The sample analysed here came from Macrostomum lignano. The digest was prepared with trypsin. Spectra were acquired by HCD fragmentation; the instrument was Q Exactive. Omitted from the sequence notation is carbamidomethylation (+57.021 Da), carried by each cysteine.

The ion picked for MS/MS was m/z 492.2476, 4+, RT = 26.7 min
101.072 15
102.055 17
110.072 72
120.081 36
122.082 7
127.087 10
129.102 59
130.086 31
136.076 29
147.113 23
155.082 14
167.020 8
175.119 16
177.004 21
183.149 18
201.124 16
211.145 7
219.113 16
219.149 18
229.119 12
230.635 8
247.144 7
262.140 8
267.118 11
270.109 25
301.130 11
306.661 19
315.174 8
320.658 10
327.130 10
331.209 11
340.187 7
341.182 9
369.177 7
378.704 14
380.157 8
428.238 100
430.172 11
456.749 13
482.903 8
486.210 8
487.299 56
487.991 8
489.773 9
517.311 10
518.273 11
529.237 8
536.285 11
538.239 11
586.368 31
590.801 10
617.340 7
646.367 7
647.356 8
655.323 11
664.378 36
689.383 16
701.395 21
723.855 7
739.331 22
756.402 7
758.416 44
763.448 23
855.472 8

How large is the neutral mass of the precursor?
The value is 1964.961 Da, the product of (m/z − 1.00728) and 4.

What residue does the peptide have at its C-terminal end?
Lysine, K.

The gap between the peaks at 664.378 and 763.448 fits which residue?
Gap 99.070: valine (V), residue mass 99.068.

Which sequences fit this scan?
KVEYHESDSQVFRVDK (99%)

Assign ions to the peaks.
{"imm(Q)": 101.072, "imm(E)": 102.055, "imm(H)": 110.072, "imm(F)": 120.081, "y1-H2O": 129.102, "y1-NH3": 130.086, "imm(Y)": 136.076, "y1": 147.113, "b2-NH3": 211.145, "y2": 262.140, "b5-NH3(2+)": 320.658, "b3-NH3": 340.187, "EYH internal": 430.172, "y12(3+)": 482.903, "b8-NH3(2+)": 486.210, "precursor-NH3(4+)": 487.991, "y8(2+)": 489.773, "y4": 517.311, "FRVD internal": 518.273, "b9-H2O(2+)": 529.237, "b9(2+)": 538.239, "y10(2+)": 590.801, "y5-H2O": 646.367, "y5-NH3": 647.356, "y11(2+)": 655.323, "y5": 664.378, "y12(2+)": 723.855, "y6": 763.448}
Apparently also in the isolation window: AGPGDVGVGVR [z=2] - y1 175.119, y3 331.209, y5 487.299, y6 586.368, y7 701.395, y8 758.416, y9 855.472